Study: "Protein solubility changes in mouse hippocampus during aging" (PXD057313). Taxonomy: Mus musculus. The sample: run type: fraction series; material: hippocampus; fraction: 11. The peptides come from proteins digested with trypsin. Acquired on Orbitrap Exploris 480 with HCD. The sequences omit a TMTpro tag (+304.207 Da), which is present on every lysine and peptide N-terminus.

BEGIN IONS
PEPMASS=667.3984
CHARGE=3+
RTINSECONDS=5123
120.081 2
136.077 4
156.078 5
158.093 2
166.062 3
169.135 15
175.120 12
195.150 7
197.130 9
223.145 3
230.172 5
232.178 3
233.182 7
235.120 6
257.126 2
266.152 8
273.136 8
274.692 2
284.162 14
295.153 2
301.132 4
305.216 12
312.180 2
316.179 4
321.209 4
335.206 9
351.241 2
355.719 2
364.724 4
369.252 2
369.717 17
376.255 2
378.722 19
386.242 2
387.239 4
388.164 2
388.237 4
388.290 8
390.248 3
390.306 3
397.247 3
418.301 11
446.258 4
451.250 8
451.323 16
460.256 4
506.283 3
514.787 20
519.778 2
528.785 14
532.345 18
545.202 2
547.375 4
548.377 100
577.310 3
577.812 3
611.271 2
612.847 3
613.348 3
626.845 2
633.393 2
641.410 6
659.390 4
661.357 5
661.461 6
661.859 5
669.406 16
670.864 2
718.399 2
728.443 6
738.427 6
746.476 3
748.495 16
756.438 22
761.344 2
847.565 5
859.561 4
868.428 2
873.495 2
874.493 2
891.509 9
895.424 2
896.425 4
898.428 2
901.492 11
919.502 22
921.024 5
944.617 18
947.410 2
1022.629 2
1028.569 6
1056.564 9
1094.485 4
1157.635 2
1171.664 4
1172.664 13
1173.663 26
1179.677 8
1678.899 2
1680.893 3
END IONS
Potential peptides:
* LNHSYHPVSLPK	99%
Mods: only the fixed ones
Precursor mass error: +11.7 ppm
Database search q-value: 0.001
Order not shown by the fragments: none
Annotation: 451.32 is y1+ +K, 548.38 is y2+ +P, 274.69 is y2++, 661.46 is y3+ +L, 748.50 is y4+ +S, 847.57 is y5+ +V, 944.62 is y6+ +P, 418.30 is b1+ +L, 532.35 is b2+ +N, 669.41 is b3+ +H, 335.21 is b3++, 756.44 is b4+ +S, 378.72 is b4++, 919.50 is b5+ +Y, 460.26 is b5++, 1056.56 is b6+ +H, 528.79 is b6++, 577.31 is b7++ +P, 626.85 is b8++ +V, 738.43 is b4-H2O+, 369.72 is b4-H2O++, 901.49 is b5-H2O+, 451.25 is b5-H2O++, 519.78 is b6-H2O++, 661.36 is b9-H2O++, 390.31 is a1+, 641.41 is a3+, 728.44 is a4+, 891.51 is a5+, 1028.57 is a6+, 169.14 is int(PV-CO), 197.13 is int(PV), 235.12 is int(HP), 266.15 is int(PVS-H2O), 273.14 is int(YH-CO), 284.16 is int(PVS), 301.13 is int(YH), 388.16 is int(HSY), 397.25 is int(PVSL), 136.08 is imm Y, 305.22 is whole tag, 577.81 is b7++ 13C, 661.86 is b9-H2O++ 13C